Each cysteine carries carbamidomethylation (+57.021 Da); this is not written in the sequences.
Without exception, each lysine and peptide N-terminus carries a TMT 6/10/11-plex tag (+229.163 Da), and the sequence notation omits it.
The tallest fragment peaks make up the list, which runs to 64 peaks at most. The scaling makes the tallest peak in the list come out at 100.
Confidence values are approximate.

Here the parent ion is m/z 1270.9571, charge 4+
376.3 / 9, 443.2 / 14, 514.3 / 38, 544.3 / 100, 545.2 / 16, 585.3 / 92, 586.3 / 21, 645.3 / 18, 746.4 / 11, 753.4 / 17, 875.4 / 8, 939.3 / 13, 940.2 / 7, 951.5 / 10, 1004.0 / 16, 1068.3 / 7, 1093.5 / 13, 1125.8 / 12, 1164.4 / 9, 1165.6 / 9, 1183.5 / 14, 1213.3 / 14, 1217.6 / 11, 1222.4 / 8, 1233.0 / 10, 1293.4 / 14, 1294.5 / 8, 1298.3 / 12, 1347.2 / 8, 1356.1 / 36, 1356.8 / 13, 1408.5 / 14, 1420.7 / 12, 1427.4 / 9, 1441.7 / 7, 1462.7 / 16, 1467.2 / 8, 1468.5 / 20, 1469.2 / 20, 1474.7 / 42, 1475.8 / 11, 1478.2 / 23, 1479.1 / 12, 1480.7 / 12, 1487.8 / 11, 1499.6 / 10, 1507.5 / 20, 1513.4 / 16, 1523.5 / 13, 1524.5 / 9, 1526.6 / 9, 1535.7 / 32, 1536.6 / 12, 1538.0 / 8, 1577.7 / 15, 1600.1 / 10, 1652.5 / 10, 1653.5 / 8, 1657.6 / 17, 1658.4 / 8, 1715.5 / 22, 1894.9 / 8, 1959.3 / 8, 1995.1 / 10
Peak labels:
ion	m/z
y1 +K	376.3
y3 +PA	544.3
y4 +T	645.3
y5 +T	746.4
y6 +E	875.4
y8 +AM(ox)	1093.5
y11 +EEE	1480.7
y14^2+ +DDS(ph)	939.3
y15^2+ +E	1004.0
y16^2+ +E	1068.3
y18^2+ +DD	1183.5
y20^2+ +DD	1298.3
y21^2+ +D	1356.1
y22^2+ +E	1420.7
y23^2+ +D	1478.2
y24^2+ +D	1535.7
y25^2+ +E	1600.1
y26^2+ +D	1657.6
y27^2+ +D	1715.5
y30^2+ +DDE	1894.9
y31^2+ +E	1959.3
b3 +AAA	443.2
b4 +A	514.3
b5 +A	585.3
b7 +PA	753.4
b10 +S(ph)ED	1164.4
b11 +E	1293.4
b12 +D	1408.5
b13 +D	1523.5
b14 +E	1652.5
b26^2+	1538.0
b33^2+	1995.1
y11-H2O	1462.7
y21-H2O^2+	1347.2
y23-H2O^2+	1469.2
y24-H2O^2+	1526.6
b9-H3PO4	951.5
y3 iso1	545.2
b5 iso1	586.3
b11 iso1	1294.5
b13 iso1	1524.5
b14 iso1	1653.5
Match: AAAAAPAS(ph)EDEDDEDDEDDEDDDDDEEDDS(ph)EEEAM(ox)ETTPAK (98%)
Elemental formula: C186[13C]8H290N44[15N]2O107P2S
Intensity explained: 73%
Cleavages seen: 27 of 40
Taxon: Homo sapiens

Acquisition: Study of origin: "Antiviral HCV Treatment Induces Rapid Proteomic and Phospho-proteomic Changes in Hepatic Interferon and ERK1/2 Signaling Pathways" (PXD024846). Sample organism: Homo sapiens. Spectrometer: Orbitrap Fusion. Fragment m/z values are accurate only to about 0.5.